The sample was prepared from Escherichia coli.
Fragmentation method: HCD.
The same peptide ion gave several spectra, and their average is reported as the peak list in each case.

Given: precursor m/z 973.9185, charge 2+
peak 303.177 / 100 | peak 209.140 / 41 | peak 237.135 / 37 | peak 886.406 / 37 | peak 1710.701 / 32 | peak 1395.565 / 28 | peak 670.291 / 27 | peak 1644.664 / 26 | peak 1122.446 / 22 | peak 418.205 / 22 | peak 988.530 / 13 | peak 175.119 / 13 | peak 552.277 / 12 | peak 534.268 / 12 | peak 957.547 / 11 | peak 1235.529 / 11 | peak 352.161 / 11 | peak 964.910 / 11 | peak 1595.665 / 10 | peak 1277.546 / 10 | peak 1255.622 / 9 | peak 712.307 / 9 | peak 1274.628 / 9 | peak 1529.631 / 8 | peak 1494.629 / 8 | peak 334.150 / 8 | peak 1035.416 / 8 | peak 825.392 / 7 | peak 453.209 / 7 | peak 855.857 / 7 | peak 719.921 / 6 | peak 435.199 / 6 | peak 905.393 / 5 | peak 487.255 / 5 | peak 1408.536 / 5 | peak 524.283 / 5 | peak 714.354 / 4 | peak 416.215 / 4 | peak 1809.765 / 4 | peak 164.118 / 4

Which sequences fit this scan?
{"HVDTVC[+57.0215]ISSYDHDN[+0.9840]QR": "almost certain, 99%"}

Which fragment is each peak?
y1 175.119 | a2 209.140 | b2 237.135 | y2 303.177 | b3-H2O 334.150 | b3 352.161 | y3 418.205 | b4-H2O 435.199 | b4 453.209 | a5 524.283 | b5-H2O 534.268 | b5 552.277 | y5 670.291 | b6 712.307 | b7 825.392 | y14²⁺ 855.857 | y15²⁺ 905.393 | precursor-H2O²⁺ 964.910 | y8 1035.416 | y9 1122.446 | y10 1235.529 | b11 1277.546 | y11 1395.565 | y12 1494.629 | b13 1529.631 | y13 1595.665 | b14 1644.664 | y14 1710.701 | y15 1809.765

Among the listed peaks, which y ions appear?
y1, y2, y3, y5, y8, y9, y10, y11, y12, y13, y14 and y15.